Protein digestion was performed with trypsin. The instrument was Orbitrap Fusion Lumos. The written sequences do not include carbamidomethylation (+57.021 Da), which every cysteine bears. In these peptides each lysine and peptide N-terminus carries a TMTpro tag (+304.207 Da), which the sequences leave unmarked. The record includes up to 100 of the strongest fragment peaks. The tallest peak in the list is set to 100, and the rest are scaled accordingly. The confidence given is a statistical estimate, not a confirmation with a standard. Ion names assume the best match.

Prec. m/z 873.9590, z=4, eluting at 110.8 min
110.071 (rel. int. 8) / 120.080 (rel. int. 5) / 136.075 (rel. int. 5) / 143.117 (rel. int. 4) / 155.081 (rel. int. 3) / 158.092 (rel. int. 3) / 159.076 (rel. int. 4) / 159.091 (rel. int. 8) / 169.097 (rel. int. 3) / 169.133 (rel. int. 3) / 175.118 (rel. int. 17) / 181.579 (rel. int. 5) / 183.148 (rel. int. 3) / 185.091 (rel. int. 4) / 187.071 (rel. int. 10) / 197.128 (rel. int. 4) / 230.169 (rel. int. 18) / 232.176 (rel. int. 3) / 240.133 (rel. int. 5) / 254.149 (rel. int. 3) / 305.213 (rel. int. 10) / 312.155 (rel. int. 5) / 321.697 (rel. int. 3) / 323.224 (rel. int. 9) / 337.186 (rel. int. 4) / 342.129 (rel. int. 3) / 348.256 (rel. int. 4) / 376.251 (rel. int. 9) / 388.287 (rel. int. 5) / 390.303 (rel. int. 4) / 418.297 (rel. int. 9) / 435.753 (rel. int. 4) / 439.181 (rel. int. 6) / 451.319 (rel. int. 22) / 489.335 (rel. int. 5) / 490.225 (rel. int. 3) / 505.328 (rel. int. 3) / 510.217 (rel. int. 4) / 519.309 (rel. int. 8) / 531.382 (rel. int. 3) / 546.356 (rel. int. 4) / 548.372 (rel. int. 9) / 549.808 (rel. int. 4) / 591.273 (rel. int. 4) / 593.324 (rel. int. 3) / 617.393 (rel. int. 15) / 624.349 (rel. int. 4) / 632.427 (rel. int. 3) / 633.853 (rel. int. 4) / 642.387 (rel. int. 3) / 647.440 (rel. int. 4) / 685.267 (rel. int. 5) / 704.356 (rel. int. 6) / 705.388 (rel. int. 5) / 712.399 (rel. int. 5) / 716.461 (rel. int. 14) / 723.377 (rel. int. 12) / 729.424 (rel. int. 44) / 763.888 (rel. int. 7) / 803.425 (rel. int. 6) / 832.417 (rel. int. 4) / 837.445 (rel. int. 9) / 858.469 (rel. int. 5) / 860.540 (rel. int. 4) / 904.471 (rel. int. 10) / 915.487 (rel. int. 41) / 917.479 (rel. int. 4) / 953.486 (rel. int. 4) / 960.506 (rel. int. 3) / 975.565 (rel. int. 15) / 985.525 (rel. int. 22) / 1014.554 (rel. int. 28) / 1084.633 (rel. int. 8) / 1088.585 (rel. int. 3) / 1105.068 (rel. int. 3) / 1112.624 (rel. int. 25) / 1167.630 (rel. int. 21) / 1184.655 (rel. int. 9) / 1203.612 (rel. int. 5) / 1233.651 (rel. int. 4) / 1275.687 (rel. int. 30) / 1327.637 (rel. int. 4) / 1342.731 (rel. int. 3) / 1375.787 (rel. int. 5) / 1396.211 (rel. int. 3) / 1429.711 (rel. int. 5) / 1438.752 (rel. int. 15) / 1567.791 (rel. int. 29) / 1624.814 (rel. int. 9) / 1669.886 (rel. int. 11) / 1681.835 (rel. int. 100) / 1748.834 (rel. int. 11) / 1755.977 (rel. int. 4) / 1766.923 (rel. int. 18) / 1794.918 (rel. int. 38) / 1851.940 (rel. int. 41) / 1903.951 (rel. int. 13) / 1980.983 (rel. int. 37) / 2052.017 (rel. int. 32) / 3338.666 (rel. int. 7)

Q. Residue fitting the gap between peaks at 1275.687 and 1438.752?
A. A residue mass of 163.063, that of tyrosine (Y), matches the observed gap of 163.065.

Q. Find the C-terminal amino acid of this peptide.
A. R (arginine).

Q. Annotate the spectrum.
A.
- 175.118: y1
- 729.424: y7
- 858.469: y8
- 915.487: y9
- 1014.554: y10
- 1184.655: y12
- 1342.731: y14
- 418.297: b1
- 531.382: b2
- 632.427: b3
- 860.540: b5
- 975.565: b6
- 1112.624: b7
- 1275.687: b8
- 1438.752: b9
- 1567.791: b10
- 1624.814: b11
- 1681.835: b12
- 1794.918: b13
- 1851.940: b14
- 1980.983: b15
- 2052.017: b16
- 158.092: y1-NH3
- 712.399: y7-NH3
- 1167.630: y12-NH3
- 832.417: b12-H2O++
- 390.303: a1
- 1084.633: a7
- 1766.923: a13
- 155.081: internal PG
- 159.076: internal SA
- 187.071: internal EG
- 254.149: internal PGV
- 110.071: H immonium
- 136.075: Y immonium
- 305.213: cleaved tag

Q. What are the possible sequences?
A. ILTVEDHYYEGGIGEAVSAAVVGEPGVTVTR [0.99]

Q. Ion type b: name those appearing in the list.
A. b1, b2, b3, b5, b6, b7, b8, b9, b10, b11, b12, b13, b14, b15 and b16.

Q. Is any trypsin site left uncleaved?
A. Count: 0.